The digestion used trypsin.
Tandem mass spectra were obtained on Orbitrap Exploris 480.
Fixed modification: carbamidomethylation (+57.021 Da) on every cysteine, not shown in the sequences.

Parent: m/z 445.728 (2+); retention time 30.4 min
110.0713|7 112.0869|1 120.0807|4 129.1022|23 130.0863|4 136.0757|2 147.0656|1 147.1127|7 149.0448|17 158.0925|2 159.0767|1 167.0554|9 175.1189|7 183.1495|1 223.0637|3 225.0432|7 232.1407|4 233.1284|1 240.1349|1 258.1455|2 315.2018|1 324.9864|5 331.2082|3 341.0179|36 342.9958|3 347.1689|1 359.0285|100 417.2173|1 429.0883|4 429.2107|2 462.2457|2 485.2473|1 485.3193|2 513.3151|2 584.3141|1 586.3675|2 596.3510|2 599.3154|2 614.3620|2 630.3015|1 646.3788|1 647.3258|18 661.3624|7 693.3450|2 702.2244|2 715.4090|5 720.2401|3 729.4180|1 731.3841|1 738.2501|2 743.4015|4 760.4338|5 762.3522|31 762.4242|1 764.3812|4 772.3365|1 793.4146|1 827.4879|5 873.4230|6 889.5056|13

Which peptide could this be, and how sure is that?
KDGQWTR (confident)

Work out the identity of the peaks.
R-NH3 immonium = 112.0869, y1-NH3 = 158.0925, y1 = 175.1189, b4 = 429.2107, y3 = 462.2457, y5-NH3 = 630.3015, y5 = 647.3258, y6 = 762.3522